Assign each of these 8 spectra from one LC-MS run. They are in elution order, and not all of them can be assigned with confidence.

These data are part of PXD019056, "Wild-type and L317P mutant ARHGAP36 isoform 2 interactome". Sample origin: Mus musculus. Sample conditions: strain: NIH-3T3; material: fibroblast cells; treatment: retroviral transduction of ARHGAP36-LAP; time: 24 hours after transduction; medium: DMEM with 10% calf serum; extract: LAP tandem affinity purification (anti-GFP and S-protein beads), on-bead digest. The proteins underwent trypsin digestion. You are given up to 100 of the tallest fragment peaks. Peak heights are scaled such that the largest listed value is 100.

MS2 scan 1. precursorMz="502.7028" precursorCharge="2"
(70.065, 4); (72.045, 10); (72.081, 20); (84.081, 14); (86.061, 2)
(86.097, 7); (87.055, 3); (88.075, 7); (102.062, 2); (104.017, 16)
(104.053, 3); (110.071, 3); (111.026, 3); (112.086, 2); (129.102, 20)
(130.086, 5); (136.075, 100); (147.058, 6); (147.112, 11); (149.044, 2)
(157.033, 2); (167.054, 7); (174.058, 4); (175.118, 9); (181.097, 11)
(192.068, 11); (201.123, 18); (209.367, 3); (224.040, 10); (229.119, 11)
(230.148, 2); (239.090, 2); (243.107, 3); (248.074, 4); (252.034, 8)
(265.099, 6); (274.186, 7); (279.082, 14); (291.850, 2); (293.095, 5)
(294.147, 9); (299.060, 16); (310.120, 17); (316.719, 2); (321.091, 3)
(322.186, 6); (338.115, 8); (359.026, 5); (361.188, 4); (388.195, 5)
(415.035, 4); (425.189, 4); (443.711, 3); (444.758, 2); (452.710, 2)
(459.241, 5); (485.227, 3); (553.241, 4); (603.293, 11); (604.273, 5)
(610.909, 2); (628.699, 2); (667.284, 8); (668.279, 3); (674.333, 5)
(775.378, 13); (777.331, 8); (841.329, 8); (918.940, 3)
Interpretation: YC(pam)NQMM(ox)K
Conf.: 90%
Alternative assignments: none
Calculated mass: 1003.3925 Da
Cleavages seen: 6 of 6
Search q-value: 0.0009
Neutral mass: 1003.391 Da
Peak identities: 84.08 (immonium K-17) | 87.06 (immonium N) | 104.05 (immonium M) | 129.10 (y1-18) | 130.09 (y1-17) | 136.08 (immonium Y) | 147.11 (y1) | 230.15 (y2-64) | 294.15 (y2) | 310.12 (a2) | 338.12 (b2) | 361.19 (y3-64) | 425.19 (y3) | 553.24 (y4) | 667.28 (y5) | 777.33 (y6-64) | 841.33 (y6)

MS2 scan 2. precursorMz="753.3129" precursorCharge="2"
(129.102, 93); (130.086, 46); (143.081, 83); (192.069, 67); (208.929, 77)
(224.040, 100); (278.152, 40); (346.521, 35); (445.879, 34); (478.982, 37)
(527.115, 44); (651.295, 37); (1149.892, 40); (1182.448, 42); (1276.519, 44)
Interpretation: AASSSNYC(pam)NQMMK
Conf.: 90%
Alternative assignments: none
Calculated mass: 1504.6109 Da
Cleavages seen: 4 of 12
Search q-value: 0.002
Neutral mass: 1504.611 Da
Peak identities: 129.10 (y1-18) | 130.09 (y1-17) | 143.08 (b2) | 278.15 (y2) | 651.30 (y5) | 1276.52 (y10)

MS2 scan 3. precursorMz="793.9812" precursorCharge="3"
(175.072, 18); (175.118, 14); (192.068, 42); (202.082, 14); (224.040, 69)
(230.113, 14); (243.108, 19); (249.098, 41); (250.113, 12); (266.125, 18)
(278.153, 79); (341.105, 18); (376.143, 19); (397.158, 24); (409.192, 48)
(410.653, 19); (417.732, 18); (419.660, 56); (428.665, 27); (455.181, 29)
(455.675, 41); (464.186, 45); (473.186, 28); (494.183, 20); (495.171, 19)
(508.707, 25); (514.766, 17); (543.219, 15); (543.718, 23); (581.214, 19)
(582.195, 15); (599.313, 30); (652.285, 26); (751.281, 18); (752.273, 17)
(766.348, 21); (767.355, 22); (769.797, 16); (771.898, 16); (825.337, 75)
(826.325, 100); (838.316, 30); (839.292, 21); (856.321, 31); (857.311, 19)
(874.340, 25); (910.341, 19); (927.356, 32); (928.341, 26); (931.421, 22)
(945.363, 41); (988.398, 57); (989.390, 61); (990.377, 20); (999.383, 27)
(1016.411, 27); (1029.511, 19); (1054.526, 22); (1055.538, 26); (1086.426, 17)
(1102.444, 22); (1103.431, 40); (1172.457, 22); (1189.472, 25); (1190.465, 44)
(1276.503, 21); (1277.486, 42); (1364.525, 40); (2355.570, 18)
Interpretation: QHMDSSTSAASSSNYC(pam)N(deam)QMMK
Conf.: 45%
Alternative assignments: QHMDSSTSAASSSNYC(pam)NQ(deam)MMK (prob. 40%); QHMDSSTSAASSSN(deam)YC(pam)NQMMK (prob. 15%)
The doubt is over which residue is modified.
Neutral mass: 2378.922 Da
Peak identities under the best match: 175.07 (internal-SS) | 202.08 (internal-SN) | 230.11 (internal-SAA) | 249.10 (b2-17) | 266.13 (b2) | 278.15 (y2) | 376.14 (internal-SSSN) | 397.16 (b3) | 409.19 (y3) | 428.67 (b8-18^2+) | 464.19 (b9-18^2+) | 473.19 (b9^2+) | 494.18 (b4-18) | 495.17 (b4-17) | 508.71 (b10^2+) | 543.22 (b11-18^2+) | 543.72 (b11-17^2+) | 581.21 (b5-18) | 582.20 (b5-17) | 652.29 (y5) | 826.33 (y6) | 856.32 (b8-18) | 857.31 (b8-17) | 874.34 (b8) | 927.36 (b9-18) | 928.34 (b9-17) | 945.36 (b9) | 989.39 (y7) | 999.38 (b10-17) | 1016.41 (b10) | 1086.43 (b11-17) | 1103.43 (b11) | 1172.46 (b12-18) | 1190.47 (b12) | 1277.49 (b13) | 1364.53 (y11)

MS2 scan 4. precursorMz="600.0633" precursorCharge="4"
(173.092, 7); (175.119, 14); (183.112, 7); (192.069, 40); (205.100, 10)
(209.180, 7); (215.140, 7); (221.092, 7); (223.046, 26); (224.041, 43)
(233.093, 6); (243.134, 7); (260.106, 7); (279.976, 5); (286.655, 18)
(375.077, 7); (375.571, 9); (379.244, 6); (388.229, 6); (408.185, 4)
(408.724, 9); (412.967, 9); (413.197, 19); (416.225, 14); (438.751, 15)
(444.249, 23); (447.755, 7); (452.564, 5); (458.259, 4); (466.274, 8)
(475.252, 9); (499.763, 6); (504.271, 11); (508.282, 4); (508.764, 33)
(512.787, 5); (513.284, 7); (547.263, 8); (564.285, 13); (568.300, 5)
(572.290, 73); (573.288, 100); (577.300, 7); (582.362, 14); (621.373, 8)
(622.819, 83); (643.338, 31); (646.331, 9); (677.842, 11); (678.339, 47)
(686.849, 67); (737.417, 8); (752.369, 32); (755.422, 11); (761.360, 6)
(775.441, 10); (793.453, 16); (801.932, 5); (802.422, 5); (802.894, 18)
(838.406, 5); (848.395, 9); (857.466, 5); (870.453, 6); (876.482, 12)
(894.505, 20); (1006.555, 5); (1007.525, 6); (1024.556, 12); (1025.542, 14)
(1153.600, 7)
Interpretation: no reliable match
Neutral mass: 2396.224 Da

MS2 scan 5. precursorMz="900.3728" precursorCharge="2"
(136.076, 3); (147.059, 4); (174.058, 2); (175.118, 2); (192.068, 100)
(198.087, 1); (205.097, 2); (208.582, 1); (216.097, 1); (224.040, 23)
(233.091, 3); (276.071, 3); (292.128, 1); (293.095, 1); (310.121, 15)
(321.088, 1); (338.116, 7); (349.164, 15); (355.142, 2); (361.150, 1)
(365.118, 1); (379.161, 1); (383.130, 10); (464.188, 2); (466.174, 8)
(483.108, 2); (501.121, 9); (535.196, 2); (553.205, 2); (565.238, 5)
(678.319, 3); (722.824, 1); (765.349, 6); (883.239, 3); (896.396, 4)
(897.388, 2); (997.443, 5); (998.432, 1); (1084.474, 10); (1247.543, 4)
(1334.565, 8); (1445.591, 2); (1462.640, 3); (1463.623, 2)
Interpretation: C(pam)YQSYSTMSITDC(pam)R
Conf.: 99%
Alternative assignments: none
Calculated mass: 1798.7324 Da
Cleavages seen: 12 of 13
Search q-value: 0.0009
Neutral mass: 1798.731 Da
Peak identities: 136.08 (immonium Y) | 147.06 (a1) | 175.12 (y1) | 310.12 (a2) | 338.12 (b2) | 349.16 (y2) | 361.15 (internal-YQS-18) | 379.16 (internal-YQS) | 464.19 (y3) | 466.17 (b3) | 535.20 (b4-18) | 553.21 (b4) | 565.24 (y4) | 678.32 (y5) | 765.35 (y6) | 896.40 (y7) | 997.44 (y8) | 1084.47 (y9) | 1247.54 (y10) | 1334.57 (y11) | 1445.59 (y12-17) | 1462.64 (y12)

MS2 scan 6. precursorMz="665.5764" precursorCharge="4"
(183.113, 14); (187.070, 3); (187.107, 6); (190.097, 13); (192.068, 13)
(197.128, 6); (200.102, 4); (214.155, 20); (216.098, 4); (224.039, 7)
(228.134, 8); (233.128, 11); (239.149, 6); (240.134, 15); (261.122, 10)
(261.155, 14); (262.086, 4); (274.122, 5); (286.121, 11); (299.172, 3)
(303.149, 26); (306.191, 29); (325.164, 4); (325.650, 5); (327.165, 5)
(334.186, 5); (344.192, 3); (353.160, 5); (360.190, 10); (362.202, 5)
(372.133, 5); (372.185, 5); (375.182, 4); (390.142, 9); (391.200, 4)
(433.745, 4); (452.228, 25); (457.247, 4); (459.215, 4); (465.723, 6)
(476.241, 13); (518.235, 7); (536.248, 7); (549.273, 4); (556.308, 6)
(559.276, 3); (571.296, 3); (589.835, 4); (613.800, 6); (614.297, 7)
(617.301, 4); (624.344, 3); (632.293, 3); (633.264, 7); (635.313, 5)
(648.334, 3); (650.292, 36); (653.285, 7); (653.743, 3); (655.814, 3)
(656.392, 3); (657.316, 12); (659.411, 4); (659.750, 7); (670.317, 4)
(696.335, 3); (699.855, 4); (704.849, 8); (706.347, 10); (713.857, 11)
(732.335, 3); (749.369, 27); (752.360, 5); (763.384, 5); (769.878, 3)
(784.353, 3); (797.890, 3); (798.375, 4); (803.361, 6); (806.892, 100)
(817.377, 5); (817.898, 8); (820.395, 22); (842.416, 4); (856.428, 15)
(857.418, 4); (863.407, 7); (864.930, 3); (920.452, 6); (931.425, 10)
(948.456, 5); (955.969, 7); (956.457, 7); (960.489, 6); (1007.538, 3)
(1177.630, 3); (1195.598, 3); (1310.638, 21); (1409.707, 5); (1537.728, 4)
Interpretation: C(pam)KPVNTFVHESLADVQAVC(pam)SQKN
Conf.: 99%
Alternative assignments: none
Calculated mass: 2658.2894 Da
Cleavages seen: 13 of 22
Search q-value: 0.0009
Neutral mass: 2658.276 Da
Peak identities: 187.07 (internal-AD) | 197.13 (internal-PV) | 200.10 (internal-QA) | 216.10 (internal-NT) | 228.13 (internal-VQ) | 261.16 (y2) | 262.09 (internal-C(pam)S) | 274.12 (internal-VC(pam)) | 286.12 (b2-17) | 299.17 (internal-VQA) | 303.15 (b2) | 325.65 (y5^2+) | 344.19 (internal-SQK) | 372.13 (internal-C(pam)SQ-18) | 372.19 (y3-17) | 375.18 (y6^2+) | 390.14 (internal-C(pam)SQ) | 459.22 (y4-17) | 465.72 (y8-18^2+) | 476.24 (y4) | 518.24 (internal-C(pam)SQK) | 549.27 (b9^2+) | 571.30 (b15^3+) | 613.80 (b10^2+) | 614.30 (b10^2+ isotope) | 617.30 (y11^2+) | 632.29 (y5-18) | 633.26 (y5-17) | 650.29 (y5) | 657.32 (b11^2+) | 704.85 (b12-18^2+) | 713.86 (b12^2+) | 732.34 (y6-17) | 749.37 (y6) | 797.89 (b14-18^2+) | 798.38 (b14-17^2+) | 803.36 (y7-17) | 806.89 (b14^2+) | 820.40 (y7) | 856.43 (b15^2+) | 920.45 (b16^2+) | 931.43 (y8-17) | 948.46 (y8) | 955.97 (b17^2+) | 960.49 (b8) | 1409.71 (b12-17)

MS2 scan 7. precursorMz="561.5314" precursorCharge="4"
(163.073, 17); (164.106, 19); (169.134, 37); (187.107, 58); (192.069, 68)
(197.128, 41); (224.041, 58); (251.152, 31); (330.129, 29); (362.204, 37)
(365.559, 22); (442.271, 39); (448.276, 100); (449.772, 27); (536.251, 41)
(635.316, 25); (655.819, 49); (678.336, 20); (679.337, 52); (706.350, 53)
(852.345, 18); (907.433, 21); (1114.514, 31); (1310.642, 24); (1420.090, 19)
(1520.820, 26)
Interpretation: PVNTFVHESLADVQAVC(pam)SQK
Conf.: 90%
Alternative assignments: none
Calculated mass: 2242.1052 Da
Cleavages seen: 6 of 19
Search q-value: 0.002
Neutral mass: 2242.096 Da
Peak identities: 169.13 (a2) | 197.13 (b2) | 362.20 (y3) | 536.25 (y4) | 635.32 (y5) | 655.82 (b12^2+) | 706.35 (y6) | 907.43 (b8-17) | 1310.64 (b12)

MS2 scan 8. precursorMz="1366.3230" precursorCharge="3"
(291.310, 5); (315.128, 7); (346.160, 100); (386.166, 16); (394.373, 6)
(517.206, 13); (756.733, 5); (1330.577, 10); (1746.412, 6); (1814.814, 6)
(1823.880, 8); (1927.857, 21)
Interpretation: NEAAMPTADAGSTLPVIAIPGIMEDELEQTGAEAKDIPTE via the M+1 peak
Conf.: 60%
Alternative assignments: another sequence or form (prob. 40%)
Neutral mass: 4095.947 Da (M+1 peak)
Peak identities: 315.13 (b3) | 346.16 (y3) | 386.17 (b4) | 517.21 (b5)